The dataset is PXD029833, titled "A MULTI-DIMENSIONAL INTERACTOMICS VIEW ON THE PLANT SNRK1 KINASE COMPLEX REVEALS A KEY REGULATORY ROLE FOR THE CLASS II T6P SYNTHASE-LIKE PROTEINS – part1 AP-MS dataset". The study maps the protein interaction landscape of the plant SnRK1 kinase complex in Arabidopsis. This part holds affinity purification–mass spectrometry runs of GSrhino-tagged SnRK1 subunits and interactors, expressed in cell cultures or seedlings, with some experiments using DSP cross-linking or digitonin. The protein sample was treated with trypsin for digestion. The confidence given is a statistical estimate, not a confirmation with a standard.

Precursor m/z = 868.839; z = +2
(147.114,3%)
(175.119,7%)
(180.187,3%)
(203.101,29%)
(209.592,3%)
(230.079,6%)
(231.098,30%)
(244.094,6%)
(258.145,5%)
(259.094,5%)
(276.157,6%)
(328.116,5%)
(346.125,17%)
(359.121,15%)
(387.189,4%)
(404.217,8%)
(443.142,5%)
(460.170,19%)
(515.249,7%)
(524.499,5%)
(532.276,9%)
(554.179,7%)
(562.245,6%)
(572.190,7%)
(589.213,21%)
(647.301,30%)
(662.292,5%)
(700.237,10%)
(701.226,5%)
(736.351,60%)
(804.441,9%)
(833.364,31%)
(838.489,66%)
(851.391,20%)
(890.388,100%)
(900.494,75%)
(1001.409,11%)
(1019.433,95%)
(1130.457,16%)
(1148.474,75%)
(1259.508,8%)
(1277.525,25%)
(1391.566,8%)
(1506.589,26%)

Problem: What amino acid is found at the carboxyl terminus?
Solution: That is lysine (K).

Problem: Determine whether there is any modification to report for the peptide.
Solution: The answer is no.

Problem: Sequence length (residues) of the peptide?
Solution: 15 residues long.

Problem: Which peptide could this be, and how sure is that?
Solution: TEDNEEEGGEDQQEK
Match confidence: 0.99

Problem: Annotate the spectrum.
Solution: 890.388 (y8), 1019.433 (y9), 1148.474 (y10), 833.364 (y7), 231.098 (b2), 647.301 (y5), 203.101 (a2), 1506.589 (y13), 1277.525 (y11), 589.213 (b5), 460.170 (b4), 346.125 (b3), 1130.457 (y10-H2O), 359.121 (int. EDN), 532.276 (y4), 1391.566 (y12), 404.217 (y3), 1259.508 (y11-H2O), 515.249 (y4-NH3), 572.190 (b5-NH3), 276.157 (y2), 244.094 (int. NE), 230.079 (int. DN), 328.116 (b3-H2O), 443.142 (b4-NH3), 258.145 (y2-H2O), 701.226 (b6-NH3), 259.094 (int. EE), 387.189 (y3-NH3), 147.114 (y1)

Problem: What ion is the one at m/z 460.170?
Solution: m/z 460.170: b4, the first 4 residues (TEDN), charge 1+.

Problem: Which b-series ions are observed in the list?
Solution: b2, b3, b4 and b5.

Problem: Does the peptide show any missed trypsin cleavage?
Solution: No missed cleavages.

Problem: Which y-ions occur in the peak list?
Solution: y1, y2, y3, y4, y5, y7, y8, y9, y10, y11, y12 and y13.